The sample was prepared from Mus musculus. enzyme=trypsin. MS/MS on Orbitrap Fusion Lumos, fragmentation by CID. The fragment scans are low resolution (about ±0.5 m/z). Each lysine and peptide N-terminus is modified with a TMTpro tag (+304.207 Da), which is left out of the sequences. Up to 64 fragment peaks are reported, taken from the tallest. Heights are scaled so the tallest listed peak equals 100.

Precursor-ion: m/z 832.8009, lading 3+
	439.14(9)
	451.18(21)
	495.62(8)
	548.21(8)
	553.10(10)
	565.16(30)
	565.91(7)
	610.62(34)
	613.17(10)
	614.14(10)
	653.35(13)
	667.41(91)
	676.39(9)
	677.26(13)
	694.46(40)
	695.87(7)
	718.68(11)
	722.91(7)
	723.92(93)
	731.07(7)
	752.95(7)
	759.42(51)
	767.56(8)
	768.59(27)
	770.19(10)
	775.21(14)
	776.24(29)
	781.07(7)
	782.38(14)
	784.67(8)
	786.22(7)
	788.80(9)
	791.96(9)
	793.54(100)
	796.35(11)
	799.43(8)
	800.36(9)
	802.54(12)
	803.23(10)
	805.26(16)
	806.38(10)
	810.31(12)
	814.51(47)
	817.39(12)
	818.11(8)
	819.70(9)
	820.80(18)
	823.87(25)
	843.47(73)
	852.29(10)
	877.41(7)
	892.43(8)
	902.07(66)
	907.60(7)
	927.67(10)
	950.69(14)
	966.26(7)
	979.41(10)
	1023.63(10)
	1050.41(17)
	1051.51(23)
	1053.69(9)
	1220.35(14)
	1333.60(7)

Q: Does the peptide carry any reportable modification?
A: Yes, the peptide is modified: oxidation on M2.

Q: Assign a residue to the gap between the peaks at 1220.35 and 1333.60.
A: Gap 113.25: leucine or isoleucine (L/I), residue mass 113.08.

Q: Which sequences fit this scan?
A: {"TM(+15.99)PNILDDIIASVVENK": "near certain, 99%"}

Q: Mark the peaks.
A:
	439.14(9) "?"
	451.18(21) "y1"
	495.62(8) "b6++"
	548.21(8) "y2-NH3"
	553.10(10) "b2"
	565.16(30) "y2"
	565.91(7) "?"
	610.62(34) "b8++"
	613.17(10) "?"
	614.14(10) "?"
	653.35(13) "?"
	667.41(91) "b9++"
	676.39(9) "?"
	677.26(13) "y3-NH3"
	694.46(40) "y3"
	695.87(7) "?"
	718.68(11) "?"
	722.91(7) "?"
	723.92(93) "b10++"
	731.07(7) "?"
	752.95(7) "?"
	759.42(51) "b11++"
	767.56(8) "?"
	768.59(27) "?"
	770.19(10) "?"
	775.21(14) "?"
	776.24(29) "y4-NH3"
	781.07(7) "?"
	782.38(14) "?"
	784.67(8) "?"
	786.22(7) "?"
	788.80(9) "?"
	791.96(9) "?"
	793.54(100) "y4"
	796.35(11) "?"
	799.43(8) "?"
	800.36(9) "?"
	802.54(12) "?"
	803.23(10) "b12++"
	805.26(16) "?"
	806.38(10) "?"
	810.31(12) "y12++"
	814.51(47) "?"
	817.39(12) "?"
	818.11(8) "?"
	819.70(9) "?"
	820.80(18) "?"
	823.87(25) "?"
	843.47(73) "b13-H2O++"
	852.29(10) "b13++"
	877.41(7) "b5"
	892.43(8) "y5"
	902.07(66) "b14++"
	907.60(7) "?"
	927.67(10) "?"
	950.69(14) "?"
	966.26(7) "b15++"
	979.41(10) "y6"
	1023.63(10) "b16++"
	1050.41(17) "y7"
	1051.51(23) "?"
	1053.69(9) "?"
	1220.35(14) "b8"
	1333.60(7) "b9"

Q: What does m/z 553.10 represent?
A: It is b2 at m/z 553.10: the first 2 residues (TM), charge 1+.

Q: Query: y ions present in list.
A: y1, y2, y3, y4, y5, y6, y7 and y12.

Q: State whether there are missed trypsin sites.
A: Count: 0.